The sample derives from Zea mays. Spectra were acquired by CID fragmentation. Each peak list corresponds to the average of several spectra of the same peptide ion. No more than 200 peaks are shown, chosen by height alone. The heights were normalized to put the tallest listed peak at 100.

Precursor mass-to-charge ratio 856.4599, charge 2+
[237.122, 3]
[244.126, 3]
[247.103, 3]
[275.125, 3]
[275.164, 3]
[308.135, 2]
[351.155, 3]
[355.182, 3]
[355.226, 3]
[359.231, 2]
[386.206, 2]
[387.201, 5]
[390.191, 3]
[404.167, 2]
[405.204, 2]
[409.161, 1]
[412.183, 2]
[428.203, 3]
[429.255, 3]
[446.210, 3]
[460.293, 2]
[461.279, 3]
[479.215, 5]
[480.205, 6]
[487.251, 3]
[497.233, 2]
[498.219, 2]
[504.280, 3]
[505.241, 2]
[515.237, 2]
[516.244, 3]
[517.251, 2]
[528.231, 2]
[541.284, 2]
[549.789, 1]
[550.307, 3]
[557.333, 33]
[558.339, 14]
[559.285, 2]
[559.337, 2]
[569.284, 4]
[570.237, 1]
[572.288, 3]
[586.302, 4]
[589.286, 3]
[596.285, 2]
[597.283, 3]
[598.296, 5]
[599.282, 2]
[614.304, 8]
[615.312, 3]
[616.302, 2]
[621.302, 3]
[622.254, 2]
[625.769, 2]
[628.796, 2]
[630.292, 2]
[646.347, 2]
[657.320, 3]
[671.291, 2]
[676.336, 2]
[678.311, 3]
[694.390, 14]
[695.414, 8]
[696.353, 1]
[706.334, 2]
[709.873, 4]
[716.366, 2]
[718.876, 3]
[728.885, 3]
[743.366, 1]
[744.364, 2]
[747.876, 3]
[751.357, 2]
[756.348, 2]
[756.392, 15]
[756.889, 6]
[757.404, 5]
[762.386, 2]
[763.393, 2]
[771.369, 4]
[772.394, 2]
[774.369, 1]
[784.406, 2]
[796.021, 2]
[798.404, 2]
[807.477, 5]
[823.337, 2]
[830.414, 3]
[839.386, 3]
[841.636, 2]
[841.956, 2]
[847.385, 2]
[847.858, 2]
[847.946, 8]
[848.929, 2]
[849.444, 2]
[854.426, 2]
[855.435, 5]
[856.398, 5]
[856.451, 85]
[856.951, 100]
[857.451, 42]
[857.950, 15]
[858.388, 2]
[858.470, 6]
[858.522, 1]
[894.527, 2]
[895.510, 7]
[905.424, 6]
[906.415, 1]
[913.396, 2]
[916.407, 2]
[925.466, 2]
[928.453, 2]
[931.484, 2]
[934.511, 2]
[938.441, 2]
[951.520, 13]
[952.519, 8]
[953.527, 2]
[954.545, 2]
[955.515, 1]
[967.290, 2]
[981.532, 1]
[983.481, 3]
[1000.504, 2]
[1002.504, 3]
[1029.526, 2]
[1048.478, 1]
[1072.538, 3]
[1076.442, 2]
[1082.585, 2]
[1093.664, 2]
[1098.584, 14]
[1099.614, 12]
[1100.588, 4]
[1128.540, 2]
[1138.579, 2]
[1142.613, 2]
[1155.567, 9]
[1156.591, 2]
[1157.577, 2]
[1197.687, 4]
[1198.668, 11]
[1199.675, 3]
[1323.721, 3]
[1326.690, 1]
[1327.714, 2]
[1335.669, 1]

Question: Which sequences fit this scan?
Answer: SIGQEVFGSLHPTALR, 0.99

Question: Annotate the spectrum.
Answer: 359.231 y3; 386.206 b4; 405.204 internal FGSL; 428.203 internal IGQE; 460.293 y4; 487.251 a5; 497.233 b5-H2O; 498.219 b5-NH3; 515.237 b5; 541.284 y10-NH3++; 549.789 y10++; 557.333 y5; 558.339 y5 isotope; 559.337 y5 2nd isotope; 569.284 b11-H2O++; 596.285 b6-H2O; 597.283 b6-NH3; 614.304 b6; 615.312 b6 isotope; 694.390 y6; 718.876 y13-H2O++; 743.366 b7-H2O; 744.364 b7-NH3; 747.876 y14-NH3++; 756.392 y14++; 756.889 y14++ isotope; 807.477 y7; 847.946 precursor-NH3++; 856.451 precursor++; 856.951 precursor++ isotope; 857.451 precursor++ 2nd isotope; 857.950 precursor++ 3rd isotope; 894.527 y8; 905.424 b9; 906.415 b9 isotope; 934.511 y9-NH3; 951.520 y9; 952.519 y9 isotope; 953.527 y9 2nd isotope; 954.545 y9 3rd isotope; 1000.504 b10-H2O; 1098.584 y10; 1155.567 b11; 1197.687 y11; 1326.690 y12; 1327.714 y12 isotope; 1335.669 b13-H2O

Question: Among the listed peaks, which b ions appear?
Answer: b4, b5, b6, b9 and b11.

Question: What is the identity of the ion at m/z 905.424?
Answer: You are looking at b9 at m/z 905.424, which corresponds to the first 9 residues (SIGQEVFGS), charge 1+.

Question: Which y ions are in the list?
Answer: y3, y4, y5, y6, y7, y8, y9, y10, y11, y12 and y14.